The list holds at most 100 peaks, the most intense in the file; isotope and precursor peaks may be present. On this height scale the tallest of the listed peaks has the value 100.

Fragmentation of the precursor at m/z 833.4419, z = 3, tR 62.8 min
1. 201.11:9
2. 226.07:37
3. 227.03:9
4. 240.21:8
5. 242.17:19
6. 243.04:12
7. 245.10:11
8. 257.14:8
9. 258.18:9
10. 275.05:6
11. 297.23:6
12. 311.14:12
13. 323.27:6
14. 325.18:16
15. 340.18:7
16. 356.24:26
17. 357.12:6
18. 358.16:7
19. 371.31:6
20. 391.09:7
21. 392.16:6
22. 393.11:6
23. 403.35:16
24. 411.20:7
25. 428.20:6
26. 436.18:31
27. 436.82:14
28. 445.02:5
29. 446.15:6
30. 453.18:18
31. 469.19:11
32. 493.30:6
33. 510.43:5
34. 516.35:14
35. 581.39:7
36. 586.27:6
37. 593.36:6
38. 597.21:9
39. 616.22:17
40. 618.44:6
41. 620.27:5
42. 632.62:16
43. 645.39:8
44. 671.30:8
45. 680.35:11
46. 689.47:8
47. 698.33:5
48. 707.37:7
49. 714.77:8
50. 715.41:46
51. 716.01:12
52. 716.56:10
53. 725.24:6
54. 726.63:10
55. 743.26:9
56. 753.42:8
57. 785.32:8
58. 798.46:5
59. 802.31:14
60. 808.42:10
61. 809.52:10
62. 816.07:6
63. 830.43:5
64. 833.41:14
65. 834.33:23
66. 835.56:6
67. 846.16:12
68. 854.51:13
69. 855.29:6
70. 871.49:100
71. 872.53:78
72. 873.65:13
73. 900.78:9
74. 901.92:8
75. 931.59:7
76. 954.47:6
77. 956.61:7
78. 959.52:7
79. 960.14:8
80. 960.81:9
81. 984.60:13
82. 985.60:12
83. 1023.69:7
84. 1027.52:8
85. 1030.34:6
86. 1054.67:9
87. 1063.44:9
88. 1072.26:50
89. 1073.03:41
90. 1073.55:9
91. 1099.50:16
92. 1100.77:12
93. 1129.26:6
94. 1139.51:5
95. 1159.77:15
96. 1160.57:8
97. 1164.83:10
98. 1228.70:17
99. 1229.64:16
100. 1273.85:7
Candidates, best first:
* AVANPQVQYVSIEDIPEEIKQK - very high
Modifications: none
Mass error: -1.0 ppm
Intensity explained: 36%
Backbone bonds with an ion: 15 of 21
Observed mass: 2497.304 Da
Specificity: one end was not made by the enzyme
Residues whose order the peaks leave open: A1-V2, Y9-S11, P16-E17, K20-K22
Fragment assignments:
242.17 → b3
257.14 → y2-18
258.18 → y2-17
323.27 → y5^2
356.24 → b4
357.12 → b4 isotope
403.35 → y3
436.18 → y7^2 or b5-17
453.18 → b5
516.35 → y4
581.39 → b6
645.39 → y5
671.30 → y11^2
680.35 → b7
808.42 → b8
846.16 → y14^2
871.49 → y7
954.47 → b9-17
959.52 → y16^2
984.60 → y8
1023.69 → y17^2
1072.26 → y18^2
1099.50 → y9
1129.26 → y19^2
1164.83 → y20^2
1228.70 → y10
1229.64 → y10 isotope

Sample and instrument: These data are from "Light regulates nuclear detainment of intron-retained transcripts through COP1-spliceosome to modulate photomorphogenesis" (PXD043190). Biological source: Arabidopsis thaliana. Experimental condition: genotype: DCS6 overexpression (YFP tag); treatment: immunoprecipitation bait DCS6 (YFP tag). Proteins were subjected to digestion with trypsin. For these measurements the instrument was Orbitrap Fusion and fragmentation was done by HCD. The fragment scans are low resolution (about ±0.5 m/z).